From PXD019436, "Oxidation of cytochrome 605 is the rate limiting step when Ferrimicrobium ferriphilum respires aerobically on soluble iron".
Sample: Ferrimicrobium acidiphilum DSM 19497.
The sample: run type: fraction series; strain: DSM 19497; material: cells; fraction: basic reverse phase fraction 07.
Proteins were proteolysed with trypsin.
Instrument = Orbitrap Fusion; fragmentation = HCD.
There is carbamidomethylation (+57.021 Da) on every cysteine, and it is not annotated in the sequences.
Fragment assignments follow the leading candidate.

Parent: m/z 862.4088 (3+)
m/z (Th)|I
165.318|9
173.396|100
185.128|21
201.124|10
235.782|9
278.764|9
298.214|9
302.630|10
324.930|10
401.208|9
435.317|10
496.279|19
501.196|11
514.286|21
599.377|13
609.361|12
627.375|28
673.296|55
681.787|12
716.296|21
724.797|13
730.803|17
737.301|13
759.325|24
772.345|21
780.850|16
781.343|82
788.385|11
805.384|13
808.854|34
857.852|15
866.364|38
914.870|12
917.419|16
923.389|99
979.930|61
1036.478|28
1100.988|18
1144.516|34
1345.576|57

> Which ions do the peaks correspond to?
788.385 = y6, 917.419 = y7, 1345.576 = y11, 673.296 = y11++, 730.803 = y12++, 808.854 = y14++, 866.364 = y15++, 923.389 = y16++, 979.930 = y17++, 1036.478 = y18++, 1100.988 = y19++, 1144.516 = y20++, 185.128 = b2, 298.214 = b3, 514.286 = b5, 627.375 = b6, 857.852 = y15-NH3++, 914.870 = y16-NH3++, 496.279 = b5-H2O, 609.361 = b6-H2O, 599.377 = a6, 201.124 = LS internal, 401.208 = ALSE internal

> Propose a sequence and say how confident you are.
LALSELINN(deam)GVDPESDEGQQHYR
Match probability: 0.95

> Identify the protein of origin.
Protein translocase subunit SecA (secA, A0A0D8FVV7), residues 503 to 525.